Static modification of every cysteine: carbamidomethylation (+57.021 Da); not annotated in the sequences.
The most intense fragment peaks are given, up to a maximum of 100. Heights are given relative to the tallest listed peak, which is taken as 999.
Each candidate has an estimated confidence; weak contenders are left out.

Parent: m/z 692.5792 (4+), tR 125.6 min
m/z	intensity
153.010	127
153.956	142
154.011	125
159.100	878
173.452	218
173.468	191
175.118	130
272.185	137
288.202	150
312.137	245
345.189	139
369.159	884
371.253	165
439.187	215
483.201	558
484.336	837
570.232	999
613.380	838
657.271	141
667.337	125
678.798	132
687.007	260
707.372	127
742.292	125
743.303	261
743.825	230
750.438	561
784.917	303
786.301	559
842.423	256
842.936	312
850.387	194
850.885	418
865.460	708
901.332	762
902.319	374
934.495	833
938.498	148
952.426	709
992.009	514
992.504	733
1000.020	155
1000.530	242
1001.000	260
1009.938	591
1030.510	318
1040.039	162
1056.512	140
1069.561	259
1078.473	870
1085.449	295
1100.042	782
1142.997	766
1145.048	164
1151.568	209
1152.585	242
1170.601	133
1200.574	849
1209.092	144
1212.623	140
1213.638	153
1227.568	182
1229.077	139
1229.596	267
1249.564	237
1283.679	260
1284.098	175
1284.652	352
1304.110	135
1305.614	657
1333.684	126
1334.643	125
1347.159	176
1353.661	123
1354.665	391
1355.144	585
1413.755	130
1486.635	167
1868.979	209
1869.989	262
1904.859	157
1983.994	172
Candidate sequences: {"FM(+15.99)GNSSEDALDRELTFGDHELVIR": 0.99}
Modifications: oxidation on M2 | Precursor mass error: -1.5 ppm | Intensity explained: 68% | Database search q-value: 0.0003 | From protein: Sodium/hydrogen exchanger 6 (Slc9a6, A1L3P4) | Location: 653-676 | Precursor neutral mass: 2766.288 Da | Order not fixed by the main ion series: F1-M2, A9-L10, F16-G17
Annotated peaks: 175.12: y1, 288.20: y2, 938.50: y8, 159.10: z1, 272.19: z2, 371.25: z3, 484.34: z4, 613.38: z5, 750.44: z6, 865.46: z7, 1069.56: z9, 1170.60: z10, 1283.68: z11, 784.92: z13^2, 842.42: z14^2, 934.50: z16^2, 992.01: z17^2, 1056.51: z18^2, 1100.04: z19^2, 1200.57: z21^2, 1229.08: z22^2, 312.14: c2, 369.16: c3, 483.20: c4, 570.23: c5, 657.27: c6, 786.30: c7, 901.33: c8, 1085.45: c10, 678.80: c12^2, 743.30: c13^2, 850.39: c15^2, 952.43: c17^2, 1009.94: c18^2, 1078.47: c19^2, 1143.00: c20^2, 1305.61: c23^2, 1868.98: z16+1, 992.50: z17^2 isotope, 1869.99: z16+1 isotope

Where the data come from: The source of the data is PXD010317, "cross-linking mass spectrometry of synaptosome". Sample from Mus musculus. Recorded for this sample: run type: fraction series; strain: C57BL/6; material: hippocampus; extract: synaptosome fraction; treatment: DSSO cross-linking; fraction: SCX fraction 17. The digesting enzyme was trypsin. The instrument was LTQ Orbitrap Elite, and the fragmentation method was ETD.